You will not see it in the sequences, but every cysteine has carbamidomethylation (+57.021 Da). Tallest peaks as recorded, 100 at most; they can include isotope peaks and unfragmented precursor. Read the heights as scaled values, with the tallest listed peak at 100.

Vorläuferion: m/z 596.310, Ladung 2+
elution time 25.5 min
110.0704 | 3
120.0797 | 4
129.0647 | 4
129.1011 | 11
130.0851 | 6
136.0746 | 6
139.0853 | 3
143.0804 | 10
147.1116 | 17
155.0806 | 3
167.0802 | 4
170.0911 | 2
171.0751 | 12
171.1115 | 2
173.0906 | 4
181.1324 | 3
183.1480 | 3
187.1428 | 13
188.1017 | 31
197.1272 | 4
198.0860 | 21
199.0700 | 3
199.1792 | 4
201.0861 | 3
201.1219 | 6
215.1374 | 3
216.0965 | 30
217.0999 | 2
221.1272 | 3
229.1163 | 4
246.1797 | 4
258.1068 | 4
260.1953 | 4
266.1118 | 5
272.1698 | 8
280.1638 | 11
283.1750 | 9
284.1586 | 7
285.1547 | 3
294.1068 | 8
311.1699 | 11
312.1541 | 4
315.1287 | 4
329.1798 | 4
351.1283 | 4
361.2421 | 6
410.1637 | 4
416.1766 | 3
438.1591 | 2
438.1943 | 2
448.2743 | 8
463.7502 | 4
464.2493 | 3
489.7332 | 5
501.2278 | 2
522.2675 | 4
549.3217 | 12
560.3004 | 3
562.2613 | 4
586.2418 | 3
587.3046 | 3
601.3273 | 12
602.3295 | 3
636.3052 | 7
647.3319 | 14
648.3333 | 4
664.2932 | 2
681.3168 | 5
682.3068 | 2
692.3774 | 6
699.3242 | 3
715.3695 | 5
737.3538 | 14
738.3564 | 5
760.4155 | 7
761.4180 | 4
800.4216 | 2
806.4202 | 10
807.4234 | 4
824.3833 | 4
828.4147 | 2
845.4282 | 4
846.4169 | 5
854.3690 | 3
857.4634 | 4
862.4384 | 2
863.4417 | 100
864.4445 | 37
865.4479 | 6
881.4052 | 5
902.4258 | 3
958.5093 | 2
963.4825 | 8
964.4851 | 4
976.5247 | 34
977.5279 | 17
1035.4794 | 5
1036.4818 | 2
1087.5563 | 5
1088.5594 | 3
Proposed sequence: NTIGNE[+14.0157]TSTIK
Chance of being right: 0.90
Other contenders: n/a
Mods: methylation on E6
Matched intensity: 58%
Bonds covered: 9 of 10
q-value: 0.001
Organism: Flavobacterium johnsoniae
Neutral mass: 1190.605 Da
Residues the ladder does not order: N1-T2
Assignments:
- y1-H2O, 129.10
- y1-NH3, 130.09
- y1, 147.11
- int. IG, 171.11
- int. TI-CO, 187.14
- a2, 188.10
- int. TI-H2O, 197.13
- b2-H2O, 198.09
- b2-NH3, 199.07
- int. TI, 215.14
- b2, 216.10
- b2 isotope, 217.10
- int. NE[+14.0157], 258.11
- y2, 260.20
- int. IGN, 285.15
- b3-H2O, 311.17
- b3-NH3, 312.15
- int. GNE[+14.0157], 315.13
- b3, 329.18
- y3, 361.24
- int. GNE[+14.0157]T, 416.18
- y4, 448.27
- y5, 549.32
- parent-H2O 2+, 587.30
- y6, 692.38
- y7, 806.42
- y7 isotope, 807.42
- y8-H2O, 845.43
- y8-NH3, 846.42
- y8, 863.44
- y8 isotope, 864.44
- y8 2nd isotope, 865.45
- y9-H2O, 958.51
- y9, 976.52
- y9 isotope, 977.53

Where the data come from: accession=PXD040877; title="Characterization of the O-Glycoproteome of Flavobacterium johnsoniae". Sample origin: Flavobacterium johnsoniae UW101. Sample details: strain: UW101; material: soluble fraction; extract: SDS-PAGE gel bands, trypsin digest. Digestion protease: trypsin. Instrument used: Orbitrap Fusion Lumos.